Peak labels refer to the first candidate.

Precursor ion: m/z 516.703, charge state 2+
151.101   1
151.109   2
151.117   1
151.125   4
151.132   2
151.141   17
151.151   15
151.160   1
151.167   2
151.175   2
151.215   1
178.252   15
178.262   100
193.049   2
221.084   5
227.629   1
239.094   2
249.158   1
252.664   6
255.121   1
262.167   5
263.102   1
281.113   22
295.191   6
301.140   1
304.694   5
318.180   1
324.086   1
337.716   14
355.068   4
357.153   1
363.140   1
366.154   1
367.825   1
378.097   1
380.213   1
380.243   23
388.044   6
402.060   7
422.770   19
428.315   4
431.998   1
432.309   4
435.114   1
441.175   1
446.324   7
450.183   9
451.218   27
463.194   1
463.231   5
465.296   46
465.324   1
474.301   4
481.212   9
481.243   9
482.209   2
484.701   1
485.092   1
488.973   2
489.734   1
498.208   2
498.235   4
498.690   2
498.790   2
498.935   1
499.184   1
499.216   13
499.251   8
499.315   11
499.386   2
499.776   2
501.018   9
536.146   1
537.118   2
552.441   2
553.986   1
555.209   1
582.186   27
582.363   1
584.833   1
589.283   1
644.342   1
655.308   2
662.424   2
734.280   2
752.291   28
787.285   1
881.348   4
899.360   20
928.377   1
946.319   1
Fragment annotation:
mz,ion
281.113,y2
451.218,y4
655.308,y6
378.097,b3
435.114,b4
582.186,b5
752.291,b7
899.360,b8
263.102,y2-H2O
734.280,b7-H2O
881.348,b8-H2O
484.701,precursor-CH4SO++
318.180,internal-FGL
Sequence: DDM(ox)GFGLFD (confidence 0.99)
PTMs: oxidation on M3 | Chemical formula: C45H61N9O17S | Calculated monoisotopic mass: 1031.3906 Da | Bond coverage: 5 of 8 | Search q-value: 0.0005 | Order taken from the database: D1-M3, G6-L7

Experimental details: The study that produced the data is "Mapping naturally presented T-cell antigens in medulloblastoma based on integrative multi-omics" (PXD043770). The sample was sourced from Homo sapiens. Sample conditions: material: brain tumor tissue; clinical group: medulloblastoma; extract: HLA class I immunoprecipitation (W6/32). No protease was used to prepare these peptides. The spectra come from Orbitrap Fusion Lumos, and fragmentation was by CID.